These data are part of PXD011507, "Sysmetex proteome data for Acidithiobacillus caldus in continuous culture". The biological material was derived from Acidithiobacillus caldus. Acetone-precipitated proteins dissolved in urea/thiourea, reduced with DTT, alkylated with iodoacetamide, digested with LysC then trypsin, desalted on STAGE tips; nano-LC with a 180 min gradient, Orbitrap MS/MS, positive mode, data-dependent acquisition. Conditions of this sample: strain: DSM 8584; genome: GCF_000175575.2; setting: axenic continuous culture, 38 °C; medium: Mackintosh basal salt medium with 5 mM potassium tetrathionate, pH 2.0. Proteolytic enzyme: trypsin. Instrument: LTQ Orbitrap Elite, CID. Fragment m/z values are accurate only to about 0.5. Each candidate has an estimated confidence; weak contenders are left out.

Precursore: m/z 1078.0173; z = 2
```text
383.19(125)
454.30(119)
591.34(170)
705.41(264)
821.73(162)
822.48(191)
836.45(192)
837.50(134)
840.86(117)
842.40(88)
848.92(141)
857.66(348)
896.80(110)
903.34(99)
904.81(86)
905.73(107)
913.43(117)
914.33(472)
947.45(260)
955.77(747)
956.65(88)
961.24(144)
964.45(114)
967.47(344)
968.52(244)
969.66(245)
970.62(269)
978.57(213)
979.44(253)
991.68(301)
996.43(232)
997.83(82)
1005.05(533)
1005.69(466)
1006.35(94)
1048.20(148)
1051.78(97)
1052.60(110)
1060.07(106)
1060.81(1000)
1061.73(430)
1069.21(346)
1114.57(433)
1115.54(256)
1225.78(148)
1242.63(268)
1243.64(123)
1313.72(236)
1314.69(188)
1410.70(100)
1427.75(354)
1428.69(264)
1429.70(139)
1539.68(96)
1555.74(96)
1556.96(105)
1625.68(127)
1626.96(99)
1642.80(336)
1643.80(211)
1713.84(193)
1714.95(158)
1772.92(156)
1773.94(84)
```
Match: AQEIASQNAQFMMNHAHVK, 99%
Modified residues: none; Theoretical neutral mass: 2154.0099 Da; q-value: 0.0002; Source protein: Peptidoglycan-associated lipoprotein (pal, A0A1E7YUL5); Precursor neutral mass: 2154.020 Da; Residues the ladder does not order: A1-Q2
Annotated peaks: 383.19 [y3+], 454.30 [y4+], 591.34 [y5+], 705.41 [y6+], 836.45 [y7+], 837.50 [y7+ 13C], 842.40 [b8+], 857.66 [y15++], 913.43 [b9+], 914.33 [y16++], 955.77 [b17++], 967.47 [y8+], 968.52 [y8+ 13C], 969.66 [y17-H2O++], 978.57 [y17++], 1005.05 [b18++], 1069.21 [parent-H2O++], 1114.57 [y9+], 1115.54 [y9+ 13C], 1242.63 [y10+], 1243.64 [y10+ 13C], 1313.72 [y11+], 1314.69 [y11+ 13C], 1410.70 [y12-NH3+], 1427.75 [y12+], 1428.69 [y12+ 13C], 1555.74 [y13+], 1642.80 [y14+], 1643.80 [y14+ 13C], 1713.84 [y15+], 1714.95 [y15+ 13C], 1772.92 [b16+], 1773.94 [b16+ 13C]